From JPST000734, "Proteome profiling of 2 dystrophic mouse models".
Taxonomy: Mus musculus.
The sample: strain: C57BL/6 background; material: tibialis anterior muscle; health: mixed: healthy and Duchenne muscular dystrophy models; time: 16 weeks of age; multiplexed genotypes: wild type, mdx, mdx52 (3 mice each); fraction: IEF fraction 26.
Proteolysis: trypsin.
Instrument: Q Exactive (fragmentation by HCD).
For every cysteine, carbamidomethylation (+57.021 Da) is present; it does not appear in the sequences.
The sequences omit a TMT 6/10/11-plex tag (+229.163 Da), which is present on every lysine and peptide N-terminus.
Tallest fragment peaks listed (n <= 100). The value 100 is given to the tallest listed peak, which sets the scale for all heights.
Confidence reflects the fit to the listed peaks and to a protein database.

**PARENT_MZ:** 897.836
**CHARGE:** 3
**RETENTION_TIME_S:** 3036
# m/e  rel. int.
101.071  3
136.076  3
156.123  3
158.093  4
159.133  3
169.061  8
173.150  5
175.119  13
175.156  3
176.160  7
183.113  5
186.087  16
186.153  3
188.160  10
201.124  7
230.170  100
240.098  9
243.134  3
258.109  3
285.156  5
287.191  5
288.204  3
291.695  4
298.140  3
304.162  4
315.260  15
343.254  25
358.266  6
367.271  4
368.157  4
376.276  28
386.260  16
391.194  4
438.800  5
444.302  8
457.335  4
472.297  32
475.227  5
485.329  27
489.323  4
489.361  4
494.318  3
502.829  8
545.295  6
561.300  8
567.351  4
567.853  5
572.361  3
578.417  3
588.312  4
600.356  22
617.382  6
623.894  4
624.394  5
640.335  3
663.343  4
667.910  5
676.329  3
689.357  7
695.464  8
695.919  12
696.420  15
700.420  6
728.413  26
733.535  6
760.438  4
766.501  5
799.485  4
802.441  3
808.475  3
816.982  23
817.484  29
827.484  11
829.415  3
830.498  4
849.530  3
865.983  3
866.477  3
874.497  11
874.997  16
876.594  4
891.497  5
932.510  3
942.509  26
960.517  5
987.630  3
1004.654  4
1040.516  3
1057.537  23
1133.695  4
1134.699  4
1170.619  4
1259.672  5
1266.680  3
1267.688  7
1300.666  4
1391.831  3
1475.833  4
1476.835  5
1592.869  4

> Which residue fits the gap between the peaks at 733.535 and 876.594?
Peak-to-peak difference 143.059; matches glutamate (E) with methylation, residue mass 143.058.

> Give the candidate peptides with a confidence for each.
LEQQTDDLEGSLEQE(+14.02)KK
Confidence in the match: 90%
Could also be: none found

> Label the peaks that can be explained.
ion	m/z
immonium Q	101.071
whole tag	230.170
a1	315.260
b1	343.254
y1-H2O	358.266
y2^2+	367.271
y1	376.276
y3^2+	438.800
a2	444.302
b2	472.297
y4-NH3^2+	494.318
y4^2+	502.829
y5^2+	567.351
y5^2+ M+1	567.853
a3	572.361
b3	600.356
y6^2+	623.894
y6^2+ M+1	624.394
y8^2+	695.919
y8^2+ M+1	696.420
a4	700.420
b4	728.413
y2	733.535
y9^2+	760.438
y10-NH3^2+	808.475
y10^2+	816.982
y10^2+ M+1	817.484
y11-NH3^2+	865.983
y11-NH3^2+ M+1	866.477
y11^2+	874.497
y11^2+ M+1	874.997
y3	876.594
y4-NH3	987.630
y4	1004.654
y5	1133.695
y5 M+1	1134.699

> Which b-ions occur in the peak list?
b1, b2, b3 and b4.

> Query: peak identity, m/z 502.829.
mz=502.829; ion=y4^2+; description=the last 4 residues (QEKK), charge 2+